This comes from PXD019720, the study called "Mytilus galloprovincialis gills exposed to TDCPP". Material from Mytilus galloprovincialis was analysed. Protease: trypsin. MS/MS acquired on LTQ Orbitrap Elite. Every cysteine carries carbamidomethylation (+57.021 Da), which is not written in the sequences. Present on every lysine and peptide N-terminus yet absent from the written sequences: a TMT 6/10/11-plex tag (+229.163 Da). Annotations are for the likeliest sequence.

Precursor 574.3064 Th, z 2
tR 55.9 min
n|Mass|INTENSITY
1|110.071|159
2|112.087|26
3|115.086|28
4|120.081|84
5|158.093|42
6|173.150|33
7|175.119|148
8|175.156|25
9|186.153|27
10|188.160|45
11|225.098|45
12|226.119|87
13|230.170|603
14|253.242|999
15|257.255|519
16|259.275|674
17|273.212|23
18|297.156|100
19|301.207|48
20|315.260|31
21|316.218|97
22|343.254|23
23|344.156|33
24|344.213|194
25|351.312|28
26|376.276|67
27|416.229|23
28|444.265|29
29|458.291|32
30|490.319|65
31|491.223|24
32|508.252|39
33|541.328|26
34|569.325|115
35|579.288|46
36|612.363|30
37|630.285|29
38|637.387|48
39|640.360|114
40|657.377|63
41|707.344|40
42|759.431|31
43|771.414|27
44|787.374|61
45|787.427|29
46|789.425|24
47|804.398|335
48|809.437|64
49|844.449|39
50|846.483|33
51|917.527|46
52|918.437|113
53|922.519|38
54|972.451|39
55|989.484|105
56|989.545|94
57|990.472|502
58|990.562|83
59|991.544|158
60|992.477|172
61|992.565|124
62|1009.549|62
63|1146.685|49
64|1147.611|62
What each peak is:
immonium R-17 112.087
immonium F 120.081
y1-17 158.093
y1 175.119
tag ion 230.170
internal-PQA 297.156
a1 316.218
y3-17 344.156
b1 344.213
y4-17 491.223
y4 508.252
a3 541.328
b3 569.325
y5 579.288
a4 612.363
internal-PQAFGE 630.285
b4 640.360
y6 707.344
a5 759.431
y7-17 787.374
b5 787.427
y7 804.398
b6 844.449
prec 1147.611
Plausible peptides:
* NPQAFGER: 0.99
Modified residues: only the fixed ones; Calculated monoisotopic mass: 1146.5985 Da; Mass error: -0.2 ppm; Backbone bonds with an ion: 7 of 7; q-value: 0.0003; Protein match: Major vault protein (MGAL_10B032723, A0A8B6C603); Residues: 482-489; Taxon: Mytilus galloprovincialis; Neutral mass: 1146.598 Da; Order not shown by the fragments: none